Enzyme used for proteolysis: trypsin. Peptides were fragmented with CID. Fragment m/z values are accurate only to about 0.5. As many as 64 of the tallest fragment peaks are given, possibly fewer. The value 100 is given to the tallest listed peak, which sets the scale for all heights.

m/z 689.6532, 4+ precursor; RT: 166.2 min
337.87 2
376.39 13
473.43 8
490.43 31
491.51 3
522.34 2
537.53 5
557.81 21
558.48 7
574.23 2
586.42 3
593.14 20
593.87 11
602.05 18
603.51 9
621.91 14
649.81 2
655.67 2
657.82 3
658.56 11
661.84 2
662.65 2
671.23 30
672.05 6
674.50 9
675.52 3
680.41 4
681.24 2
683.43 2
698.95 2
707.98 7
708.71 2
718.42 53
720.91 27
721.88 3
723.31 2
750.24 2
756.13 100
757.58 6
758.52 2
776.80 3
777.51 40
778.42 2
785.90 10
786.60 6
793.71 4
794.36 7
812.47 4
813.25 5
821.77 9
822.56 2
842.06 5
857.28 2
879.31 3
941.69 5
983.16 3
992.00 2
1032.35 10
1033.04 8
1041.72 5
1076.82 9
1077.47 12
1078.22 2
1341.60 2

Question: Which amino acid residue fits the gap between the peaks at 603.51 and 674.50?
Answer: Difference 70.99, in line with alanine (A) (residue mass 71.04).

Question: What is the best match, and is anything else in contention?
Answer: [+229.1629]-TVGVTIDQAAGVVLEQATVALNK[+229.1629] (prob. 99%)

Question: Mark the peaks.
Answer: 376.39 [y_1], 473.43 [y_2-NH3 or y_7++], 490.43 [y_2], 491.51 [y_2 iso1], 537.53 [y_8++], 557.81 [b_9++], 602.05 [y_9++], 603.51 [y_3], 621.91 [b_11++], 658.56 [y_10++], 662.65 [b_12-H2O++], 671.23 [b_12++], 674.50 [y_4], 675.52 [y_4 iso1], 707.98 [y_11++], 720.91 [b_13++], 757.58 [y_12++], 777.51 [b_14++], 785.90 [y_13++], 821.77 [y_14++], 842.06 [b_15++], 857.28 [y_15++], 941.69 [b_17++], 983.16 [b_18-H2O++], 1041.72 [b_19++], 1076.82 [y_19-H2O++], 1077.47 [b_20++]